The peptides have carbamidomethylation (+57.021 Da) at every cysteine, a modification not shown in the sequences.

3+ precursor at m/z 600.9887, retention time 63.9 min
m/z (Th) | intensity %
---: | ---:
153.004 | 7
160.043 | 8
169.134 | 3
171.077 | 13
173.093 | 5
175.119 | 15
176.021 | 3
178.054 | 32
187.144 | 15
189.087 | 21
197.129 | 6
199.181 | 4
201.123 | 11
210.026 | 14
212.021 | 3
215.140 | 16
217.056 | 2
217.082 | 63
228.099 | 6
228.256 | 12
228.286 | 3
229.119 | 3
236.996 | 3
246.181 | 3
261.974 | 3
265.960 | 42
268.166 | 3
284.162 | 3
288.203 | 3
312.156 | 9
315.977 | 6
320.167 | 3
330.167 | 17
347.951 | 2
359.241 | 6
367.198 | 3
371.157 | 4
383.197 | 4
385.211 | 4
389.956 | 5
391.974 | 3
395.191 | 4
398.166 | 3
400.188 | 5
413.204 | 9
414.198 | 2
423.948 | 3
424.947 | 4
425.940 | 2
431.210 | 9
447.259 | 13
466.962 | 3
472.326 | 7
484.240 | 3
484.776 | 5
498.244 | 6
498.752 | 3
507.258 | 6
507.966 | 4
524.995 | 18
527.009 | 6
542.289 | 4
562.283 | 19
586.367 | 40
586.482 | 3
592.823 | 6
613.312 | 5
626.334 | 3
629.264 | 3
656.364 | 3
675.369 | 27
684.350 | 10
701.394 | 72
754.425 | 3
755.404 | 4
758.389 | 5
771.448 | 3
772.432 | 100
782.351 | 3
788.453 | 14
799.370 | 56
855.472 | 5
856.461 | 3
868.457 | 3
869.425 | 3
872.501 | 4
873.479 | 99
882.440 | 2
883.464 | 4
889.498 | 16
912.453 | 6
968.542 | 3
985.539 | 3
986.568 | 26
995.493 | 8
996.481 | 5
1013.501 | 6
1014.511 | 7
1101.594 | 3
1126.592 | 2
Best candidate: AVRDNGADITLIDGGSVK
Confidence: 99%
Could also be: none found
Theoretical neutral mass: 1799.9377 Da
Precursor mass error: +3.6 ppm
Bond coverage: 9 of 17
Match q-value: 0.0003
Residues the ladder does not order: A1-G6, G14-S16, V17-K18
Assignments: 246.181 y2 | 400.188 b8^2+ | 447.259 y5 | 498.244 b10-18^2+ | 507.258 b10^2+ | 562.283 y6 | 613.312 b6 | 675.369 y7 | 684.350 b7 | 782.351 b8-17 | 788.453 y8 | 799.370 b8 | 856.461 y17-18^2+ | 889.498 y9 | 912.453 b9 | 995.493 b10-18 | 996.481 b10-17 | 1013.501 b10 | 1014.511 b10 M+1 | 1126.592 b11

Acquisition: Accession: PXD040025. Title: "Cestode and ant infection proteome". Sampled organism(s): Temnothorax nylanderi. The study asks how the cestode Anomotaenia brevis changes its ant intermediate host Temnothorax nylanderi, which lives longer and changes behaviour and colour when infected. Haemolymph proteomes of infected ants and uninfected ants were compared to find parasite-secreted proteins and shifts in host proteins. Proteins were subjected to digestion with trypsin. Measured on Q Exactive HF (HCD).